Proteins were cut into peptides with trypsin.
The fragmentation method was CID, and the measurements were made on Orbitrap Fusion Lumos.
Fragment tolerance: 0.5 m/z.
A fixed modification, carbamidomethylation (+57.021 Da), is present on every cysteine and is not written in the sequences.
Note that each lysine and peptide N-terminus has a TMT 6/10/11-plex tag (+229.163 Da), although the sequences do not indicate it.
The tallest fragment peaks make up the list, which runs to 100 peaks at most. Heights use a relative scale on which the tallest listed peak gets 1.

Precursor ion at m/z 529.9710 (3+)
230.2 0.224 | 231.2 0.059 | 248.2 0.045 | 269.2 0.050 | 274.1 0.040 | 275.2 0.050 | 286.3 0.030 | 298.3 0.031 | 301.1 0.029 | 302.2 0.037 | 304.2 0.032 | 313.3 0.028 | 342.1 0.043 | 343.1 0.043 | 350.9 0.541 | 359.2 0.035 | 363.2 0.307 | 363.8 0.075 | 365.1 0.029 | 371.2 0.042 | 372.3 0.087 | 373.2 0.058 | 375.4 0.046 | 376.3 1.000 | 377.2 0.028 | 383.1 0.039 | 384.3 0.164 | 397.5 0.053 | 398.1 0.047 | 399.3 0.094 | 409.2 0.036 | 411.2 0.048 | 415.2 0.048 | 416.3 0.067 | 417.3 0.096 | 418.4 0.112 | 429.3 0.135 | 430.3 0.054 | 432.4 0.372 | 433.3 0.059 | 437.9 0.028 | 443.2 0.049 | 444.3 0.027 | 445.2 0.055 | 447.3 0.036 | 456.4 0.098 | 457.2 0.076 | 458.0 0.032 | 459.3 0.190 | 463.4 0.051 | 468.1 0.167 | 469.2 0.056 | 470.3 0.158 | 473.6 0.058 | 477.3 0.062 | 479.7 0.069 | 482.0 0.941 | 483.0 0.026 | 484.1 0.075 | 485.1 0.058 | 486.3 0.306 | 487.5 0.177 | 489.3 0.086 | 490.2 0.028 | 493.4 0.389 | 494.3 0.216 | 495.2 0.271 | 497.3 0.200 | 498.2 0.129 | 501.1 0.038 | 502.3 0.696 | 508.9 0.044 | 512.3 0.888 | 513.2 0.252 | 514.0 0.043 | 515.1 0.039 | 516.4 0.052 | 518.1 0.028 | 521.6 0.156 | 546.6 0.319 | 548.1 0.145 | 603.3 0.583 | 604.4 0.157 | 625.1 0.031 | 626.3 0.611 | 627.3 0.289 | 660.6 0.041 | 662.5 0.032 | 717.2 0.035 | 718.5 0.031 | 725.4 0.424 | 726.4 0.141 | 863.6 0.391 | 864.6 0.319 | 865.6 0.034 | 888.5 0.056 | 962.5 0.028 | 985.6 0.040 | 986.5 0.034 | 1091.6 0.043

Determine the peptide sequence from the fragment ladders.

The 3+ precursor ion, m/z 529.9710, has neutral mass 1586.891 Da.

y ions read from the C-terminal end; the starting point is water plus a proton (19.018):
y2 269.2: +250.2 = possibly H + L/I, or S + Y (order not shown)
y3 384.3: +115.1 = D
y4 497.3: +113.0 = L/I
y5 626.3: +129.0 = E
y6 725.4: +99.1 = V
y7 888.5: +163.1 = Y
y8 985.6: +97.1 = P
Step from the last y ion to MH+: 602.3 = an unread stretch

b series (read from the N-terminus; start 1.007, a proton):
b2 456.4: +455.4 = possibly E + P, or L/I + L/I, after taking off the terminal +229.16 (order not shown)
b 863.6: +407.2 = an unread stretch
b 1091.6: +228.0 = possibly D + L/I, or E + V, or M + P, or N + N (order not shown)

b 456.4 plus y 985.6 differs from the neutral mass plus two protons by 146.9 = F

That gives <gap 455.4>FPYVELD<gap 250.2>; these steps do not settle the rest. Mass does not tell L from I, so L stands for either.

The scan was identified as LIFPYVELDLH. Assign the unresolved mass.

The gap of 455.4 is (tmt)-LI, calculated 455.331.
The gap of 250.2 is LH, calculated 250.143.
The whole peptide comes to 1586.891 Da, against 1586.891 measured.

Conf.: near certain, 99%
Ion assignments:
269.2: y2 +LH
384.3: y3 +D
497.3: y4 +L
626.3: y5 +E
725.4: y6 +V
363.2: y6^2
888.5: y7 +Y
985.6: y8 +P
493.4: y8^2
456.4: b2 +LI
863.6: b5 +FPY
432.4: b5^2
482.0: b6^2 +V
1091.6: b7 +E
546.6: b7^2
603.3: b8^2 or b3
627.3: y5 13C
726.4: y6 13C